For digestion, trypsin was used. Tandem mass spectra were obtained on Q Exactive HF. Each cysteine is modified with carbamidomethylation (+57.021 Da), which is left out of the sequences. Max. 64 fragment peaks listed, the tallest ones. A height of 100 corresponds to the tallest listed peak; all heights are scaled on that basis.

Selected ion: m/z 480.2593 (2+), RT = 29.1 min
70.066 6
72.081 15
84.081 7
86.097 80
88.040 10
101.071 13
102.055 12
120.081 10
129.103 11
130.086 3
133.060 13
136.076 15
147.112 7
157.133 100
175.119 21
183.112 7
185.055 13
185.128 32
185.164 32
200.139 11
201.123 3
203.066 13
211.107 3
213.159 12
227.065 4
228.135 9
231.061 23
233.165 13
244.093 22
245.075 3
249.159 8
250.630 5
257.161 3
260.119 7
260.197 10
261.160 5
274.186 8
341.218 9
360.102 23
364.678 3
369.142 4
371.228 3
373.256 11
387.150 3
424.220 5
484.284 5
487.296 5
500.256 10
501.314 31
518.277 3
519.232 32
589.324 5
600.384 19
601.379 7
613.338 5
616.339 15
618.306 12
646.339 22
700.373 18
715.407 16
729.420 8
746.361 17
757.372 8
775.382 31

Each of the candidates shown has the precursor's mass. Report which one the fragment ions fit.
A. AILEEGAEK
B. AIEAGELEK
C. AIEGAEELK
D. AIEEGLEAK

Candidate C. Count of matched b and y ions: 3 for A, 5 for B, 7 for C and 4 for D.

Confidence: probable
Labelled peaks:
147.112 → y1
260.197 → y2
518.277 → y4
589.324 → y5
646.339 → y6
775.382 → y7
185.128 → b2
129.103 → y1-H2O
130.086 → y1-NH3
371.228 → y3-H2O
757.372 → y7-H2O
424.220 → b5-H2O
157.133 → a2
387.150 → internal EGAE
84.081 → Imm-K-NH3
86.097 → Imm-L/I
102.055 → Imm-E
Probable co-eluting peptide: LVQVPCSR, charge 2, m/z 479.76; its peaks: y1 175.119, b2 213.159, b3 341.218, y4 519.232, y5 618.306, y6 746.361